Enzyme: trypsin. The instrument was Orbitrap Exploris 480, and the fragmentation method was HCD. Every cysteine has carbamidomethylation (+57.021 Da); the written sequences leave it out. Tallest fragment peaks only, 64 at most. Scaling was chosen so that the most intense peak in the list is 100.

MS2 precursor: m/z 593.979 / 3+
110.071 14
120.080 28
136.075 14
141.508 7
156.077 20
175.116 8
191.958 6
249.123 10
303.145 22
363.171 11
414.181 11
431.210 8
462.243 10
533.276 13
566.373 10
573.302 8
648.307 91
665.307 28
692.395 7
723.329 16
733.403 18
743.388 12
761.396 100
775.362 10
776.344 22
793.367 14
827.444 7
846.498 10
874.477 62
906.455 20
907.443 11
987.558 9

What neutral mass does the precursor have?
1778.915 Da; that is (m/z − 1.00728) times 3.

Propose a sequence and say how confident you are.
HGPAVADLLLQAYQFH
Certainty: 99%
Competing matches: none found

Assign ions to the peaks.
156.077 y1; 303.145 y2; 431.210 y3; 665.307 y5; 793.367 y6; 906.455 y7; 363.171 b4; 462.243 b5; 533.276 b6; 648.307 b7; 761.396 b8; 874.477 b9; 987.558 b10; 414.181 y3-NH3; 776.344 y6-NH3; 743.388 b8-H2O; 733.403 a8; 110.071 Imm-H; 120.080 Imm-F; 136.075 Imm-Y

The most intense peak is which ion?
m/z 761.396 is identified as b8, representing the first 8 residues (HGPAVADL), charge 1+.